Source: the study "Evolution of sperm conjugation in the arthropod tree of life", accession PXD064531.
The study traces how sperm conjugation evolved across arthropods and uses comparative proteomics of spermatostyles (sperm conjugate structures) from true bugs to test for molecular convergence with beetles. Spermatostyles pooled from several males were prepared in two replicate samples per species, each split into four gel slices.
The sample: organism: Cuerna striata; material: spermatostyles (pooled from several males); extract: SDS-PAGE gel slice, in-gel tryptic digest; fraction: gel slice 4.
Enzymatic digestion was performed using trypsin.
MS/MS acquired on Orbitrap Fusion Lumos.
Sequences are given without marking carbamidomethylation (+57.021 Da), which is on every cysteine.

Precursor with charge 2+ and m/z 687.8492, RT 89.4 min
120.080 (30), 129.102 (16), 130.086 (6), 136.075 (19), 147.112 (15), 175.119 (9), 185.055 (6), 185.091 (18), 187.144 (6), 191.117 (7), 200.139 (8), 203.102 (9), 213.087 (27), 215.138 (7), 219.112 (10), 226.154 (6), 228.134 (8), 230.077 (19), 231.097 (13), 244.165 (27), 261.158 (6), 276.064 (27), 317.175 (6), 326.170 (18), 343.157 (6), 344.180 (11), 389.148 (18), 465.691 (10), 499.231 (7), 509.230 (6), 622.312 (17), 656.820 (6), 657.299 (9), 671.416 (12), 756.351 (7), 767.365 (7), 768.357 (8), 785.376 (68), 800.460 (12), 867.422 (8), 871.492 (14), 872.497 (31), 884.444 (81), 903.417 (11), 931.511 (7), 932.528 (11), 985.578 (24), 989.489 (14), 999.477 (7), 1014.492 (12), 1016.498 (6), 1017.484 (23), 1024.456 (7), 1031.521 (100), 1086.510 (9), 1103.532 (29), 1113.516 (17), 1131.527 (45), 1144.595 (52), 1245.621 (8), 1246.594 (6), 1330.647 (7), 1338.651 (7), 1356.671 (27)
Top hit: DTLFIYLENPK and a sodium ion in place of a proton (+21.982 Da), position not fixed by the fragments (probable)
Measured neutral mass: 1373.684 Da
Fragment ions:
m/z 785.376: y6
m/z 1131.527: b9
m/z 120.080: immonium F
m/z 1103.532: a9
m/z 244.165: y2
m/z 1017.484: b8
m/z 136.075: immonium Y
m/z 1113.516: b9-H2O
m/z 622.312: y5
m/z 129.102: y1-H2O
m/z 147.112: y1
m/z 989.489: a8
m/z 999.477: b8-H2O
m/z 767.365: y6-H2O
m/z 509.230: y4
m/z 226.154: y2-H2O
m/z 130.086: y1-NH3